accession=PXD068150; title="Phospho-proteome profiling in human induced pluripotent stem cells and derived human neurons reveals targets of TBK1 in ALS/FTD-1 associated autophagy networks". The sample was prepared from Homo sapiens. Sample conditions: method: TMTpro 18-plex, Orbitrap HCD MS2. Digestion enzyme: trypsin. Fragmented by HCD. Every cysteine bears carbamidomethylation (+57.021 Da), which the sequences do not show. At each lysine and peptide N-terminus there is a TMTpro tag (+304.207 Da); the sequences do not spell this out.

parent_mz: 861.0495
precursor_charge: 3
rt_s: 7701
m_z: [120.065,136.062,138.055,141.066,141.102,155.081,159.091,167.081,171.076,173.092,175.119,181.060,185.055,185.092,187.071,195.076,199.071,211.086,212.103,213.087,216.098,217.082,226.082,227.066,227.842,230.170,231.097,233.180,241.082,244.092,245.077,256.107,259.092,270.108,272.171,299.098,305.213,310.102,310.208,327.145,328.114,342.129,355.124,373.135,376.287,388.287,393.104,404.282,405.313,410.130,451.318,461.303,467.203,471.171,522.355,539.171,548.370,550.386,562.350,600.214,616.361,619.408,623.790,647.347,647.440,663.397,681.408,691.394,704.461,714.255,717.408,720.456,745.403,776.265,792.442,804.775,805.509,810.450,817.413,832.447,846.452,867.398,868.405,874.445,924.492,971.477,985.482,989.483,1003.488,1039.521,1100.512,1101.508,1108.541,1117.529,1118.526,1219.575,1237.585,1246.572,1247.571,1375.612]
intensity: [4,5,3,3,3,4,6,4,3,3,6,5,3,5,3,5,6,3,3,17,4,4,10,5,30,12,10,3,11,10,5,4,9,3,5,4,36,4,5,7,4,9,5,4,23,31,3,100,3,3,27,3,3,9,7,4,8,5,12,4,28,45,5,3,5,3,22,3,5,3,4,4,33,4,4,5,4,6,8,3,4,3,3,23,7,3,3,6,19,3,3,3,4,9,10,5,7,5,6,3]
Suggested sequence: VPDEEENEES[Phospho]DNEKET
How sure: 99%
Mods: phosphorylation on S10
Formula: C90[13C]14H164N21[15N]4O48P
Calculated monoisotopic mass: 2580.1249 Da
Precursor mass error: +0.7 ppm
Explained intensity: 48%
Cleavages seen: 13 of 15
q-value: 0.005
From protein: DNA topoisomerase 2-alpha (TOP2A, P11388)
Position in protein: 1097-1112
Neutral mass: 2580.127 Da
Peptide ends: one end was not made by the enzyme
Order not fixed by the main ion series: P2-D3, K14-E15
Annotation:
404.28: b1
305.21: cleaved tag
745.40: b4
616.36: b3
874.45: b5
376.29: a1
681.41: y3
1003.49: b6
1118.53: b7 13C
231.10: y2-H2O
342.13: int PDE
1117.53: b7
471.17: int PDEE
924.49: y5
1237.59: y8-H3PO4
1247.57: b8 13C
810.45: y4
1246.57: b8
355.12: int EEN-H2O
717.41: a4
846.45: a5
373.14: int EEN
120.07: y1
600.21: int PDEEE
792.44: y4-H2O
1108.54: y7-H3PO4
1101.51: b7-NH3 13C
1039.52: y6
714.26: int PDEEEN
985.48: b6-H2O
691.39: int EKE
1375.61: b9
663.40: y3-H2O
1100.51: b7-NH3